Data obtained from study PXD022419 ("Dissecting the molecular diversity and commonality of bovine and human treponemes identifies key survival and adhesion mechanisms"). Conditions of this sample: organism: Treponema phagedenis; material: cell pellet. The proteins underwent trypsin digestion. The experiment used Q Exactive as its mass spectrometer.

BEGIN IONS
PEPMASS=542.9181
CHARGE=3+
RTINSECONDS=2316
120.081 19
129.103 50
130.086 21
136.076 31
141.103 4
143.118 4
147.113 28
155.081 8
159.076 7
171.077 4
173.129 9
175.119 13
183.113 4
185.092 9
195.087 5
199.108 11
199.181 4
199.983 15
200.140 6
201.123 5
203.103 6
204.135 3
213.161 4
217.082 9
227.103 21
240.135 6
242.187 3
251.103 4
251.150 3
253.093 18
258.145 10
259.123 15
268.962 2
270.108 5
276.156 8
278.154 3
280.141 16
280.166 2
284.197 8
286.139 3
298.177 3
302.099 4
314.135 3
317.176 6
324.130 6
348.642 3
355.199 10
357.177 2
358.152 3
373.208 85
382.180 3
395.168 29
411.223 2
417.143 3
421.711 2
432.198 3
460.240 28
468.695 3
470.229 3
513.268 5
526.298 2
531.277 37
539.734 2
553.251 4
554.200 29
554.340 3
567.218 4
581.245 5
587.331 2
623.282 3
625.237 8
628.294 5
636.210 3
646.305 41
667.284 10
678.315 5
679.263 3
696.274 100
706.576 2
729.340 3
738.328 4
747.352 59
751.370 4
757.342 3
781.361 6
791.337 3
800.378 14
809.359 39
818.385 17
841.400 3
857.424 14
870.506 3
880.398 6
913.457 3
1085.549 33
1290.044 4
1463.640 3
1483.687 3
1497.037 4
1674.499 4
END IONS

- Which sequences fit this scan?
  AAHDWDLATDASPEK [near certain, 99%]

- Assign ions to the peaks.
  b6+ = 696.274, y3+ = 373.208, y7+ = 747.352, y1-H2O+ = 129.103, y6+ = 646.305, b7+ = 809.359, y5+ = 531.277, internal HDWD = 554.200, b4+ = 395.168, y4+ = 460.240, y1+ = 147.113, y1-NH3+ = 130.086, internal PE = 227.103, internal HD = 253.093, y8+ = 818.385, b3+ = 280.141, y8-H2O+ = 800.378, internal PE-CO = 199.108, y2-H2O+ = 258.145, y3-H2O+ = 355.199, internal TD = 217.082, internal SP = 185.092, y2+ = 276.156, internal AS = 159.076, internal AHD = 324.130, a7+ = 781.361, b8+ = 880.398, b5+ = 581.245, y5-H2O+ = 513.268, y6-H2O+ = 628.294, a5+ = 553.251, internal SPE = 314.135, b6++ = 348.642, internal DWD = 417.143, y7-H2O+ = 729.340, y9-H2O+ = 913.457, b10-H2O++ = 539.734